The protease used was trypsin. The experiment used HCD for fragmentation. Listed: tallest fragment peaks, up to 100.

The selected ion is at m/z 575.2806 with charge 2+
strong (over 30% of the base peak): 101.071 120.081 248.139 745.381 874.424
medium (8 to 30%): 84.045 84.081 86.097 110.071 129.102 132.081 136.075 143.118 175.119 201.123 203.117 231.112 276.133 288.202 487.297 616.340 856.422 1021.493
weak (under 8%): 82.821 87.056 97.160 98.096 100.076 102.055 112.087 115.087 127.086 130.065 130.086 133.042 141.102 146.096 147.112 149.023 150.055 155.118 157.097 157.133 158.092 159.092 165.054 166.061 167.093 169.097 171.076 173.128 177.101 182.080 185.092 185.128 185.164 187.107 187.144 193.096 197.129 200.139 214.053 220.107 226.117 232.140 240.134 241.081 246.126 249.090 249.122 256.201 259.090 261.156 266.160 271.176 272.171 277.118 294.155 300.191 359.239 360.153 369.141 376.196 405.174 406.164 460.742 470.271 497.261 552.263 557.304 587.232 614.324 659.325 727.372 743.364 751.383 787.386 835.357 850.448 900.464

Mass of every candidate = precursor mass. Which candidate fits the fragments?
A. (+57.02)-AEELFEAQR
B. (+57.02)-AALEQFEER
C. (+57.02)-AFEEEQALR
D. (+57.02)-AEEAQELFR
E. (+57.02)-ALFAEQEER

Option C.

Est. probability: 85%
Peak assignments: 175.119 y1, 288.202 y2, 359.239 y3, 487.297 y4, 616.340 y5, 745.381 y6, 874.424 y7, 1021.493 y8, 276.133 b2, 405.174 b3, 158.092 y1-NH3, 271.176 y2-NH3, 470.271 y4-NH3, 727.372 y6-H2O, 101.071 a1, 248.139 a2, 157.133 internal-AL-CO, 185.128 internal-AL, 241.081 internal-EE-H2O, 249.122 internal-FE-CO, 259.090 internal-EE, 277.118 internal-FE, 84.045 imm(E-H2O), 86.097 imm(L/I), 102.055 imm(E), 112.087 imm(R-NH3), 120.081 imm(F)